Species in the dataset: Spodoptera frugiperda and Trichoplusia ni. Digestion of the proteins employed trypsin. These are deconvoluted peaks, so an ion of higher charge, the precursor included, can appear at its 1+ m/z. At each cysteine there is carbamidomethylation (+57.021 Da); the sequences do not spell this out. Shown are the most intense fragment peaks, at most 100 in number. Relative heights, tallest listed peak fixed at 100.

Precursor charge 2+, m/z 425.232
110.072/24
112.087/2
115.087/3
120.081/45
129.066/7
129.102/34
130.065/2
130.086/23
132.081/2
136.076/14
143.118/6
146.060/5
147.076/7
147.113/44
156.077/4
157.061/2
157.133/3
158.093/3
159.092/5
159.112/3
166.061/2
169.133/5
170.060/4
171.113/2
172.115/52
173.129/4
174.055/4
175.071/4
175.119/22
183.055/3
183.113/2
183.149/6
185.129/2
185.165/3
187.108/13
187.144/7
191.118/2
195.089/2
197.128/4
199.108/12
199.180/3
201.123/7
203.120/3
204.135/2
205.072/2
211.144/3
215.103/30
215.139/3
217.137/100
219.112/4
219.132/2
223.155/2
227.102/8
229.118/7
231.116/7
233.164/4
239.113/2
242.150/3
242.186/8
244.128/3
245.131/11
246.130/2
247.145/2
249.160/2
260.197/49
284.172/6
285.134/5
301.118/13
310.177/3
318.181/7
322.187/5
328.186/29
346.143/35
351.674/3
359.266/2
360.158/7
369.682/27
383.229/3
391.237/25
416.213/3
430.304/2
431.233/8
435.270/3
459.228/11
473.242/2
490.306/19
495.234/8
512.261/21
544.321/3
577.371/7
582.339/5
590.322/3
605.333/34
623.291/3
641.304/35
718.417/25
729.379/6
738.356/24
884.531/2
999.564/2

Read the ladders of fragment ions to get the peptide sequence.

Neutral precursor mass: 848.449 Da, from m/z 425.232 at charge 2+.

y ions: C-terminus first, starting mass water plus a proton (19.018):
y1 147.113: +128.095 = K
y2 260.197: +113.084 = L/I
y3 391.237: +131.040 = M
y4 490.306: +99.069 = V
y5 605.333: +115.027 = D
y6 718.417: +113.084 = L/I
Remainder from the last y ion to MH+: 131.04 = M

b series, reading in from the N-terminus, initial value a proton (1.007):
b2 245.131: +244.124 = a gap that fits F + P, or L/I + M (order open)
b3 360.158: +115.027 = D
b4 459.228: +99.070 = V
From the last b ion to the whole peptide (MH+, less water): 372.22 = an unread stretch

The matching sequence is MLDVMLK, which has a calculated mass of 848.450 Da. The steps do not tell L from I, so the letters chosen there are not shown by the ladders.

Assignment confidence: very strong
Fragment annotation:
129.102: y1-H2O
130.086: y1-NH3
147.113: y1
217.137: a2
242.186: y2-H2O
245.131: b2
260.197: y2
328.186: int(LDV)
346.143: int(DVM)
360.158: b3
391.237: y3
431.233: a4
459.228: b4
490.306: y4
605.333: y5
718.417: y6